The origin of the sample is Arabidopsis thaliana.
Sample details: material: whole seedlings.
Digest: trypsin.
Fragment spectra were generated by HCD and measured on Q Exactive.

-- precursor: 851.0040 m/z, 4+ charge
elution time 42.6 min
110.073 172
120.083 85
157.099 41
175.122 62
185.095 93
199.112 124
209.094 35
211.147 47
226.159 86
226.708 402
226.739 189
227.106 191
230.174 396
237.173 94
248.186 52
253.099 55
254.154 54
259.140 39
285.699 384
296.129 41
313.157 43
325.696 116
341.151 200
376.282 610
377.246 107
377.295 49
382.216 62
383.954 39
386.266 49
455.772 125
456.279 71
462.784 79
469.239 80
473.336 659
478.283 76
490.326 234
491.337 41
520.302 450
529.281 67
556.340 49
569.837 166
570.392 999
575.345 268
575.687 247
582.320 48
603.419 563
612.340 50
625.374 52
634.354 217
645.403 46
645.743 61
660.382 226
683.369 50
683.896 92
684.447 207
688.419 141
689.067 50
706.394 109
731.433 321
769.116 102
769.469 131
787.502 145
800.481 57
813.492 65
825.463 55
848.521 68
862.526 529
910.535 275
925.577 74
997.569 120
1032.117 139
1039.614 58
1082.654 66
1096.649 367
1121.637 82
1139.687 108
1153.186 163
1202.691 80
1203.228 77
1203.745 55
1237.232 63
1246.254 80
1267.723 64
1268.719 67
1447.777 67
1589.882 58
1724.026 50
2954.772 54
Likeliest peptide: [+229.1629]-FLLPSHDVEVK[+229.1629]PLEELVSPENPPK[+229.1629] (prob. 0.99)
Chemical formula: C149[13C]12H257N32[15N]3O44 | Calculated mass: 3399.9262 Da | Explained intensity: 77% | Backbone bonds with an ion: 21 of 23 | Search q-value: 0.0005 | Termini: one end was not made by the enzyme
Fragment annotation: 376.282 -> y_1 +K[+229.1629]; 473.336 -> y_2 +P; 237.173 -> y_2++; 570.392 -> y_3 +P; 285.699 -> y_3++; 684.447 -> y_4 +N; 813.492 -> y_5 +E; 910.535 -> y_6 +P; 455.772 -> y_6++; 997.569 -> y_7 +S; 1096.649 -> y_8 +V; 377.246 -> b_1 +[+229.1629]-F; 490.326 -> b_2 +L; 603.419 -> b_3 +L; 787.502 -> b_5 +PS; 462.784 -> b_6++ +H; 1039.614 -> b_7 +D; 520.302 -> b_7++; 569.837 -> b_8++ +V; 1267.723 -> b_9 +E; 634.354 -> b_9++; 683.896 -> b_10++ +V; 1724.026 -> b_11 +K[+229.1629]; 862.526 -> b_11++; 575.345 -> b_11+++; 645.403 -> b_13+++ +PL; 1032.117 -> b_14++ +E; 688.419 -> b_14+++; 731.433 -> b_15+++ +E; 1153.186 -> b_16++ +L; 769.116 -> b_16+++; 1202.691 -> b_17++ +V; 1246.254 -> b_18++ +S; 1237.232 -> b_18-H2O++; 157.099 -> internal-PS-CO; 185.095 -> internal-PS; 199.112 -> internal-PE-CO; 209.094 -> internal-PE-H2O; 211.147 -> internal-LP; 227.106 -> internal-PE; 253.099 -> internal-HD; 341.151 -> internal-PEN; 469.239 -> internal-PLEE; 582.320 -> internal-PLEEL; 110.073 -> imm H; 120.083 -> imm F; 230.174 -> cleaved tag; 456.279 -> y_6++ iso1; 491.337 -> b_2 iso1; 575.687 -> b_11+++ iso1; 645.743 -> b_13+++ iso1; 1268.719 -> b_9 iso1